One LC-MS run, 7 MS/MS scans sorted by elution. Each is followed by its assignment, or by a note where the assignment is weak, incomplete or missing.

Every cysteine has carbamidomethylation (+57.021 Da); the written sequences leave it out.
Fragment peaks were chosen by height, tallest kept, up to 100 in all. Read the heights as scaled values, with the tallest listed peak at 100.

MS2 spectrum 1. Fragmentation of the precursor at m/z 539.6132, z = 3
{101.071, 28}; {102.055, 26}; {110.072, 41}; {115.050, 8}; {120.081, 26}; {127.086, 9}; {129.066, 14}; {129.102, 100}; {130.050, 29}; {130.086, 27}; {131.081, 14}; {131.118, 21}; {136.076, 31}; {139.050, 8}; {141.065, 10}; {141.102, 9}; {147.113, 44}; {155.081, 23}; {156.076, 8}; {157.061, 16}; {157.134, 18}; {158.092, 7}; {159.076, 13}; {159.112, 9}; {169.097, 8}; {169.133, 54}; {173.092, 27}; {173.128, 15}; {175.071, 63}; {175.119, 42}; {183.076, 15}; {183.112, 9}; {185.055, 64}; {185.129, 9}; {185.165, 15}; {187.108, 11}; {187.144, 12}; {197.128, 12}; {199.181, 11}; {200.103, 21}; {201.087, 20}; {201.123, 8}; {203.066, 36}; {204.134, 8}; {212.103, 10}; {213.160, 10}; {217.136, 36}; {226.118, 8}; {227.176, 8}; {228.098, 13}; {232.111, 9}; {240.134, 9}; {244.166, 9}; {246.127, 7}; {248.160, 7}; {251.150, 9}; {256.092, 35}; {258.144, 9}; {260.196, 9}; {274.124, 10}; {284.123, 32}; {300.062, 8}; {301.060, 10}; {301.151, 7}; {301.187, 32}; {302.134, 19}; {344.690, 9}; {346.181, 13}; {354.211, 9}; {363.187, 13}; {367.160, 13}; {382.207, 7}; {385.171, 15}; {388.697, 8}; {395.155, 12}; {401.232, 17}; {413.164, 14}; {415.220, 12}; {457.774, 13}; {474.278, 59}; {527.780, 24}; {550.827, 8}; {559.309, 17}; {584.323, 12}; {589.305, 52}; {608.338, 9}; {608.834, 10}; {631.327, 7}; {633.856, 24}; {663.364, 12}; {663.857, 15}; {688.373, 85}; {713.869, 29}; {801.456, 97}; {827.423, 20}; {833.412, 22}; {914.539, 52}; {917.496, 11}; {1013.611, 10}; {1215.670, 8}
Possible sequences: {"DSAQN[Deamidated]SVIIVDKNGR": 0.98}
Precursor error: +0.7 ppm | Backbone bonds with an ion: 11 of 14 | Protein match: Transferrin receptor protein 1 (TFRC, P02786)
Ions assigned: y7 at 801.46, y6 at 688.37, b2-H2O at 185.06, a2 at 175.07, y4 at 474.28, y8 at 914.54, y5 at 589.31, y1 at 175.12, b2 at 203.07, b3-H2O at 256.09, int(N[Deamidated]SV-H2O) at 284.12, imm. Q at 101.07, int(N[Deamidated]SV) at 302.13, y7++ at 401.23, y12-NH3++ at 663.86, y8++ at 457.77, y3 at 346.18, y12-H2O++ at 663.36, int(N[Deamidated]SVI) at 415.22, y9 at 1013.61, y11++ at 608.34, y6++ at 344.69, y11 at 1215.67, y10++ at 550.83, y1-NH3 at 158.09

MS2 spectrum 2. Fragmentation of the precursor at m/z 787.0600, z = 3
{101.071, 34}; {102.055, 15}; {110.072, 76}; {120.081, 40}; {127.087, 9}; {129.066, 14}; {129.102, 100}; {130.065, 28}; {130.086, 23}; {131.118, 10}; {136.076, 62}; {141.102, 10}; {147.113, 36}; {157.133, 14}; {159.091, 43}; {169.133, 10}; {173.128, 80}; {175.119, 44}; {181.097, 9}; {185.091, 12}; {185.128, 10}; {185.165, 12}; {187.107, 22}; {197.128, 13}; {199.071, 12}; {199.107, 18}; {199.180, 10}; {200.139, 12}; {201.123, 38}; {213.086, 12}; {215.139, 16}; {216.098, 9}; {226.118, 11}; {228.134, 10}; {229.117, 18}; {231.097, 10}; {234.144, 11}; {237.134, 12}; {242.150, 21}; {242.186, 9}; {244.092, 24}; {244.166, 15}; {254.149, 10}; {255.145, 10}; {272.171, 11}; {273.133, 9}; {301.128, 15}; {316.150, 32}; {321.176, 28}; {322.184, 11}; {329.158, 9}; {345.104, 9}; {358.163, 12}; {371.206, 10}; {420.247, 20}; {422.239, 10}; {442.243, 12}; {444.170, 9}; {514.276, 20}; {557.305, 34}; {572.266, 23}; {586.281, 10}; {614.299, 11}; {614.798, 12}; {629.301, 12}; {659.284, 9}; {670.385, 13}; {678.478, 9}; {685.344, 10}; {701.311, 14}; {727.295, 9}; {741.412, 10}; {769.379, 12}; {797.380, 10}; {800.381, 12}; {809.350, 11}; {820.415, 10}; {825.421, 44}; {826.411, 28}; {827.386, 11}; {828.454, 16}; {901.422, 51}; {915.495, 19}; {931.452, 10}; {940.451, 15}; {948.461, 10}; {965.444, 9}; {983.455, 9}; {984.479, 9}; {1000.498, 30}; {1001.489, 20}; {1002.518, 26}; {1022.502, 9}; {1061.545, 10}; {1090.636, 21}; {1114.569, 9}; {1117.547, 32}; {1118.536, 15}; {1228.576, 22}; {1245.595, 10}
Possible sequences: {"SLDLKDNDVIQ[Deamidated]DSSSALHVSSK": 0.55, "SLDLKDN[Deamidated]DVIQDSSSALHVSSK": 0.30, "SLDLKDNDVIQDSSSALHVSSK via the M+1 peak": 0.15}
Protein match: Zinc finger FYVE domain-containing protein 16 (ZFYVE16, Q7Z3T8)
Ions assigned for the leading candidate: y1-H2O at 129.10, a2 at 173.13, imm. H at 110.07, b8 at 901.42, b2 at 201.12, y1 at 147.11, y5 at 557.31, b3 at 316.15, y11 at 1117.55, b9 at 1000.50, y3 at 321.18, y10 at 1002.52, y1-NH3 at 130.09, y12-H2O at 1228.58, y4 at 420.25, y9 at 915.50, y8 at 828.45, y6 at 670.39, y12-H2O++ at 614.80, b7-NH3 at 769.38, int(IQ[Deamidated]D) at 358.16, y2 at 234.14, b9-NH3 at 983.46, int(DND) at 345.10, y19++ at 1022.50, int(DNDV) at 444.17

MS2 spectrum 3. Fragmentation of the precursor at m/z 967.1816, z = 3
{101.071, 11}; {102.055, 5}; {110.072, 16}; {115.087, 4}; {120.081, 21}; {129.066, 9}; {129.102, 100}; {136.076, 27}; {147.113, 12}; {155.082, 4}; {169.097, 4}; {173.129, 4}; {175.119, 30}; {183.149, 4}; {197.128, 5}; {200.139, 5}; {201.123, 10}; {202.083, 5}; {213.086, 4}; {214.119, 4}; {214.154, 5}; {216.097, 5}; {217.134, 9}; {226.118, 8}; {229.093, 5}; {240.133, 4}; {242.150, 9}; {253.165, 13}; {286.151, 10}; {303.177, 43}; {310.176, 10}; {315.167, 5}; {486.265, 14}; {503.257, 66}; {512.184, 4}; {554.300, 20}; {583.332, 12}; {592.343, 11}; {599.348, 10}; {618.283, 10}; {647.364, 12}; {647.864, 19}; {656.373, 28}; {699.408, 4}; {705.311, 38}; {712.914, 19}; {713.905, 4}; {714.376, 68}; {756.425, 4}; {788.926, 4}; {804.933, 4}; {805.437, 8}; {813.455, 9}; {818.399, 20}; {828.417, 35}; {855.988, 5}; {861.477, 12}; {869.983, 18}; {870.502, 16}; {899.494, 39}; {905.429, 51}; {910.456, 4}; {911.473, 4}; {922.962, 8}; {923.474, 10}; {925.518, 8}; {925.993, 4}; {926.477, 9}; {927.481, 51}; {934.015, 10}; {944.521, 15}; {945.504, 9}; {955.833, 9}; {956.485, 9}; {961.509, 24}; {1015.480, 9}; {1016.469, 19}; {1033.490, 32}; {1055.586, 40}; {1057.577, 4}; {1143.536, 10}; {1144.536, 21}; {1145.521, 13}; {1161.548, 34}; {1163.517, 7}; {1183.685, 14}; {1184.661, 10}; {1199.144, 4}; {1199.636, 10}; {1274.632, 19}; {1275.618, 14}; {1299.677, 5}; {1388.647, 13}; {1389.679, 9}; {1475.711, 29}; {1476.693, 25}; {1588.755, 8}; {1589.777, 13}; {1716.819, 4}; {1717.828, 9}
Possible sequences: {"LRSEIDNVKKQISNLQQSISDAEQR": 0.99}
Precursor error: +2.4 ppm | Backbone bonds with an ion: 20 of 24 | Protein match: Keratin, type II cytoskeletal 1 (KRT1, P04264)
Ions assigned: b6 at 714.38, y4 at 503.26, y8 at 905.43, b8 at 927.48, y2 at 303.18, b9 at 1055.59, a8 at 899.49, y6 at 705.31, b7 at 828.42, y10 at 1161.55, y9 at 1033.49, y1 at 175.12, y13 at 1475.71, b11++ at 656.37, precursor-NH3+++ at 961.51, y10-NH3 at 1144.54, y7 at 818.40, y11 at 1274.63, y9-NH3 at 1016.47, b11-NH3++ at 647.86, b12++ at 712.91, b15++ at 869.98, b10 at 1183.69, b4 at 486.27, b2-NH3 at 253.17, b11-H2O++ at 647.36, b10-H2O++ at 583.33, b15-NH3++ at 861.48, imm. Q at 101.07, b10++ at 592.34, y5 at 618.28, b5 at 599.35, y10-H2O at 1143.54, y2-NH3 at 286.15, b21++ isotope at 1199.64, b16++ at 934.02, int(IS) at 201.12, int(QI) at 242.15, b14++ at 813.46, y9-H2O at 1015.48, y15 isotope at 1717.83, b16-NH3++ at 925.52, y16++ at 922.96, int(ISN) at 315.17, int(QI-CO) at 214.15, int(SN) at 202.08, int(QS) at 216.10, imm. E at 102.06, y15 at 1716.82, b21++ at 1199.14, b14-NH3++ at 804.93, int(NV) at 214.12, int(IS-CO) at 173.13, b13++ at 756.43, b8-NH3 at 910.46

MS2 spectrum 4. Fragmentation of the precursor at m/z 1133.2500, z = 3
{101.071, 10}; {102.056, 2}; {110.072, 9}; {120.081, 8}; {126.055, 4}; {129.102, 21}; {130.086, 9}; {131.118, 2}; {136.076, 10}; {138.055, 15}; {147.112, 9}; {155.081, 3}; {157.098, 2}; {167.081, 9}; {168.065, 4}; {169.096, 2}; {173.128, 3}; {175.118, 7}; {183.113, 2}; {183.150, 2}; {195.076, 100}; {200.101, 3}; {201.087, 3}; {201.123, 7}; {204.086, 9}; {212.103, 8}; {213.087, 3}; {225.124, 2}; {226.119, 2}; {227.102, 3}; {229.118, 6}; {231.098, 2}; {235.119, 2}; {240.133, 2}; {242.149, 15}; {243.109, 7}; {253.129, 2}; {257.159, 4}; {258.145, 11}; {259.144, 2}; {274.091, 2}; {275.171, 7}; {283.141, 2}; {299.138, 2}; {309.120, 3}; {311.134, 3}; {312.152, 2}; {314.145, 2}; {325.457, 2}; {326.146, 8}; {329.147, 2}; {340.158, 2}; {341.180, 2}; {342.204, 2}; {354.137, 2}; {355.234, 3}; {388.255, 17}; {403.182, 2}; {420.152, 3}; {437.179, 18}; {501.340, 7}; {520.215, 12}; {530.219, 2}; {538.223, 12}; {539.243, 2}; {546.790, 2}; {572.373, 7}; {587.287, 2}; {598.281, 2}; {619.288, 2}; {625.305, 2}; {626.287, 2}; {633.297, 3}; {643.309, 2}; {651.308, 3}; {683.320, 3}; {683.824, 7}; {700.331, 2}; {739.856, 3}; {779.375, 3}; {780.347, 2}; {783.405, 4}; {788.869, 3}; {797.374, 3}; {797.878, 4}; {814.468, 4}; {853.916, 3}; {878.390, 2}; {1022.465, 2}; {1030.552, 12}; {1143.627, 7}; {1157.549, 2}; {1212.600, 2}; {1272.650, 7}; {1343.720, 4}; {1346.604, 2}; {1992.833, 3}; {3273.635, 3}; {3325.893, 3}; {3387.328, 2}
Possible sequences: {"[Acetyl]-QMNQTLQDKTNQIDLLQAEISENQAIIQK": 0.90}
Precursor error: +2.6 ppm | Backbone bonds with an ion: 9 of 28 | Protein match: Golgin subfamily B member 1 (GOLGB1, Q14789)
Ions assigned: y1-H2O at 129.10, y3 at 388.26, y9 at 1030.55, y2-NH3 at 258.15, imm. Q at 101.07, y1-NH3 at 130.09, y1 at 147.11, y2 at 275.17, y10 at 1143.63, y5 at 572.37, y4 at 501.34, y2-H2O at 257.16, y7 at 814.47, y12 at 1343.72, y6-NH3++ at 342.20, imm. E at 102.06

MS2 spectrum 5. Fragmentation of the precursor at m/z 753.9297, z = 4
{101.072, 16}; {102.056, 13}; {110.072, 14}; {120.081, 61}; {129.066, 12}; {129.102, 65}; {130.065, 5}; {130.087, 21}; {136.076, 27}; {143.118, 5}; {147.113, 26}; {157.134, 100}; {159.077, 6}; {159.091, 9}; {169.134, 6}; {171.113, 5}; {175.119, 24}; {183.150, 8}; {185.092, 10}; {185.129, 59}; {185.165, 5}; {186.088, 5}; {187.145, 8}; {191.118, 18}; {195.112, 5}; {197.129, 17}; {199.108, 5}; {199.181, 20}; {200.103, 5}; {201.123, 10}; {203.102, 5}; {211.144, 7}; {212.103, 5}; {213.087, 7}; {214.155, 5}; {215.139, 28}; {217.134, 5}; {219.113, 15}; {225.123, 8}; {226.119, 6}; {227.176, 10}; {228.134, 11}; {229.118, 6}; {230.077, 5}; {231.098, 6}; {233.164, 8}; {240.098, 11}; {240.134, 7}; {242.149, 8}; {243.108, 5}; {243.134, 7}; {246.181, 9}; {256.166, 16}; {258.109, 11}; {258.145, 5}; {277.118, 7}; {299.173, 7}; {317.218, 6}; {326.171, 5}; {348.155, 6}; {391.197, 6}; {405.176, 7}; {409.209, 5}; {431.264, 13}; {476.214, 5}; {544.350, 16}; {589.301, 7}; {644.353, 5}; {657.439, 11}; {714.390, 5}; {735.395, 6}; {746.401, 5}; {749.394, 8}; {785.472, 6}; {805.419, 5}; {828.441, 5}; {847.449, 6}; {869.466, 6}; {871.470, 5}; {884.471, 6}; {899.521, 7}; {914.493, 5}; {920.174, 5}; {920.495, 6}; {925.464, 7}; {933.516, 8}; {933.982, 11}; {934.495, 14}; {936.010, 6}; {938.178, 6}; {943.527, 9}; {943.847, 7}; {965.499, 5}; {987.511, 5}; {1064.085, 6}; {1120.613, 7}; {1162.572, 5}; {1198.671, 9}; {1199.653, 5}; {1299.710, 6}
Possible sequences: {"ALAFEQLLKEKEQGKTGELNQLLNAVK": 0.90}
Precursor error: +8.0 ppm | Backbone bonds with an ion: 14 of 26 | Protein match: Thyroid receptor-interacting protein 11 (TRIP11, Q15643)
Ions assigned: a2 at 157.13, y1-H2O at 129.10, imm. F at 120.08, b2 at 185.13, y1 at 147.11, y1-NH3 at 130.09, imm. Q at 101.07, b3 at 256.17, y5 at 544.35, imm. E at 102.06, y4 at 431.26, y6 at 657.44, y25+++ at 943.53, y2 at 246.18, y11 at 1198.67, int(LNA) at 299.17, y8 at 899.52, int(FEQ) at 405.18, y20++ at 1120.61, b8-NH3 at 869.47, int(AFE) at 348.16, y12 at 1299.71, y19++ at 1064.09, y3 at 317.22, int(AFEQ) at 476.21, y16++ at 871.47

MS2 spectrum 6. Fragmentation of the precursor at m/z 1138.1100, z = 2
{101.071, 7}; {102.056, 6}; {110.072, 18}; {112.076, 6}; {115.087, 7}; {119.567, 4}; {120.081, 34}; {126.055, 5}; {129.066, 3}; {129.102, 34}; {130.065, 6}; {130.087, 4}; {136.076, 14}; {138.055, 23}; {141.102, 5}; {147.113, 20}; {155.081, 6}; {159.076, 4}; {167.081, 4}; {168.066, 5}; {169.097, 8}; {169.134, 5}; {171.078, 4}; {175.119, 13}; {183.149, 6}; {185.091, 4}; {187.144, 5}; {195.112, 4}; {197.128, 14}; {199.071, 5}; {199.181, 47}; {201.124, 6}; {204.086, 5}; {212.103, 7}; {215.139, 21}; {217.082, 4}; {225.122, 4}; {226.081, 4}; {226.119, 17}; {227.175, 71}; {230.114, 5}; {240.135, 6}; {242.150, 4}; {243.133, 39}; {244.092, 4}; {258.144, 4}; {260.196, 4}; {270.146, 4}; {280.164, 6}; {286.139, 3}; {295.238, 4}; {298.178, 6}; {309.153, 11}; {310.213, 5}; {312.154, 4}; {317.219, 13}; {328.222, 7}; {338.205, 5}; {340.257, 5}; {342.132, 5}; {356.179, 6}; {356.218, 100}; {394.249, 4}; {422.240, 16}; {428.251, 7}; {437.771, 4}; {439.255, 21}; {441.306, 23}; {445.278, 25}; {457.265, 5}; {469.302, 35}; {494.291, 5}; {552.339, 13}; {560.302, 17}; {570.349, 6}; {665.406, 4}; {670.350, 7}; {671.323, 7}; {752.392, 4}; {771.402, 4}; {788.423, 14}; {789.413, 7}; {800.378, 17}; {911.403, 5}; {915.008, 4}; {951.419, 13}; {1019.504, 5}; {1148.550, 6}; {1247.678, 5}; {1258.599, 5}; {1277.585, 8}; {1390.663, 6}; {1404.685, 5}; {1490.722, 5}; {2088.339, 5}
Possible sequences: {"LLEIITTTIEETETQN[Deamidated]QGIK": 0.85}
Precursor error: +9.3 ppm | Backbone bonds with an ion: 13 of 19 | Protein match: Epiplakin (EPPK1, P58107)
Ions assigned: b3 at 356.22, b2 at 227.18, a2 at 199.18, b4 at 469.30, y1-H2O at 129.10, y4 at 445.28, a4 at 441.31, y1 at 147.11, y5 at 560.30, y3 at 317.22, y11 at 1277.59, imm. Q at 101.07, y4-NH3 at 428.25, y7 at 789.41, a3 at 328.22, y12 at 1390.66, y10 at 1148.55, imm. E at 102.06, int(EIIT) at 457.27, y9 at 1019.50, b3-H2O at 338.21, y1-NH3 at 130.09, y7-H2O at 771.40, y2 at 260.20

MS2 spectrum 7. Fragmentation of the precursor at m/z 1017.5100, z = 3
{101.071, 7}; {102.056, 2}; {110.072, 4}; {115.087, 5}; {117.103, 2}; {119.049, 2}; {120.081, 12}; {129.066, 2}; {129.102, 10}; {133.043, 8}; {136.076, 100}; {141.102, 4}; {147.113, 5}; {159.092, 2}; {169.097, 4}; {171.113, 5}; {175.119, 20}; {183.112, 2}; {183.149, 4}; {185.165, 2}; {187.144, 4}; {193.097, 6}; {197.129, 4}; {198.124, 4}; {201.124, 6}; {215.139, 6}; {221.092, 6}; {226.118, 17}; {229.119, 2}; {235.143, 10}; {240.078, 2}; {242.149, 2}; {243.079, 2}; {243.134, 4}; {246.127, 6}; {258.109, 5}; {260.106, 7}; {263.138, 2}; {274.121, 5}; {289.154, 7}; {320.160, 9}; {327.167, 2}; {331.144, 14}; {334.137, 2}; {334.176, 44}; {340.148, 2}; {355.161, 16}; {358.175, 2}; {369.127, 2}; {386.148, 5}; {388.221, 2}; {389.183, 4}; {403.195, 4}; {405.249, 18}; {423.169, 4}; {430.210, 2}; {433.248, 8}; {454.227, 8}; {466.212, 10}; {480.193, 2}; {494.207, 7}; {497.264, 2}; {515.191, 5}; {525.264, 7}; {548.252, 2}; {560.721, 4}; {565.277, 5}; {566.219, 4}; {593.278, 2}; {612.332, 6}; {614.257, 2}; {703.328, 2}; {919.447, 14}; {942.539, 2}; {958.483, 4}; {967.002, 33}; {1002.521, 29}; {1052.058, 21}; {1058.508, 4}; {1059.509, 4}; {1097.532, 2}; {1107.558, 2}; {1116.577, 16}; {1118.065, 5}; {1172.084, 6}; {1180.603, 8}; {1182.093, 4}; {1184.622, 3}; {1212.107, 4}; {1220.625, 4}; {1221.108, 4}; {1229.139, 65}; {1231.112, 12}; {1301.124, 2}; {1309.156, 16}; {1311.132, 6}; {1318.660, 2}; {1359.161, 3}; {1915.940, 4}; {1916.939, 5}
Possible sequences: {"LGYVCPQEVAPMLQQFIRPWCTSLR via the M+1 peak": 0.90}
Backbone bonds with an ion: 11 of 24
Ions assigned: imm. Y at 136.08, y20++ at 1229.14, b3 at 334.18, y15++ at 967.00, y16++ at 1002.52, y17++ at 1052.06, y1 at 175.12, a4 at 405.25, int(PQ) at 226.12, int(PQE) at 355.16, y21++ at 1309.16, y18++ at 1116.58, y7 at 919.45, imm. F at 120.08, int(YV-CO) at 235.14, int(GYV) at 320.16, int(PQEV) at 454.23, imm. C(cam) at 133.04, y19++ at 1180.60, b4 at 433.25, imm. Q at 101.07, int(VC) at 260.11, int(GY) at 221.09, int(SL) at 201.12, y19-NH3++ at 1172.08, int(GY-CO) at 193.10, b2 at 171.11, int(CPQ) at 386.15, int(QE) at 258.11, int(CPQE) at 515.19, int(PQ-CO) at 198.12, y20-NH3++ at 1220.63, int(AP) at 169.10, y8-NH3 isotope at 1059.51, y8-NH3 at 1058.51, y15-NH3++ at 958.48, int(AP-CO) at 141.10, int(YVC) at 423.17, y10-NH3 at 1318.66, b5 at 593.28, int(GYVC) at 480.19, int(LQ) at 242.15, imm. W at 159.09, int(EV) at 229.12, imm. E at 102.06, int(YV) at 263.14, y18-H2O++ at 1107.56, int(SL-H2O) at 183.11

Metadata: Taxonomy: Homo sapiens. Breast tumor biopsy proteomes were interpreted against reference proteome profiles of primary mammary fibroblasts (quiescent, TGFβ- or IL-1β-treated) and of a breast carcinoma cell line. This dataset holds the reference profile of untreated ZR-75-1 breast cancer cells, cytoplasmic fraction, analysed by label-free shotgun proteomics. Sample conditions: strain: ZR-75-1; material: cultured breast cancer cells; health: breast carcinoma cell line; method: label-free LC-MS/MS, Q Exactive. The digestion used trypsin. Precursor fragmentation: HCD.